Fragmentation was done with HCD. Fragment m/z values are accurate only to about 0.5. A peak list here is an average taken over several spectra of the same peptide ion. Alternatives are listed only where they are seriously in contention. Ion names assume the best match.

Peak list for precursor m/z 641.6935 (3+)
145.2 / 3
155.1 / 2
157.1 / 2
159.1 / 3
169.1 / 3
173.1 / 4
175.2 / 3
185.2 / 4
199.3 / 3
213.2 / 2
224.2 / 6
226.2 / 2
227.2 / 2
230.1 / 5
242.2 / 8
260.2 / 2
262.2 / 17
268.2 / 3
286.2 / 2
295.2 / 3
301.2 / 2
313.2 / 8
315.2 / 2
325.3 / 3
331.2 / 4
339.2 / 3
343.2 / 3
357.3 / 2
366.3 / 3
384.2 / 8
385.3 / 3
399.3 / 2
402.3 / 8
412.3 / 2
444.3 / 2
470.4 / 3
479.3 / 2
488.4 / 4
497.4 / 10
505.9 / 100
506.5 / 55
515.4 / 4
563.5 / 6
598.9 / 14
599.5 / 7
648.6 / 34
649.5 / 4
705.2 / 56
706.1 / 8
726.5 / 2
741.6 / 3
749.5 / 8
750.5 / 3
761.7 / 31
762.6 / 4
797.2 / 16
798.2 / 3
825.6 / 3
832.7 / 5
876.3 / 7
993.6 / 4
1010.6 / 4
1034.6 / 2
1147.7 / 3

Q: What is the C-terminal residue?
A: It is arginine (R).

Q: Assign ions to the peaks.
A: 145.2 (a2), 173.1 (b2), 175.2 (y1), 242.2 (b3-H2O), 260.2 (b3), 262.2 (y2), 313.2 (b4-H2O), 331.2 (b4), 384.2 (b5-H2O), 385.3 (b5-H2O M+1), 402.3 (b5), 488.4 (y4), 505.9 (y9++ or b11++), 515.4 (b6), 563.5 (y10++), 598.9 (y11++), 648.6 (y12++), 705.2 (y13++), 726.5 (y6-NH3), 761.7 (y14++), 797.2 (y15++), 832.7 (y16++), 876.3 (y17++)

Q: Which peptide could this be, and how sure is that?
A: ATSAAILVADPAVVRPESR (confidence 99%)

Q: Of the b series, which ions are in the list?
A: b2, b3, b4, b5 and b6.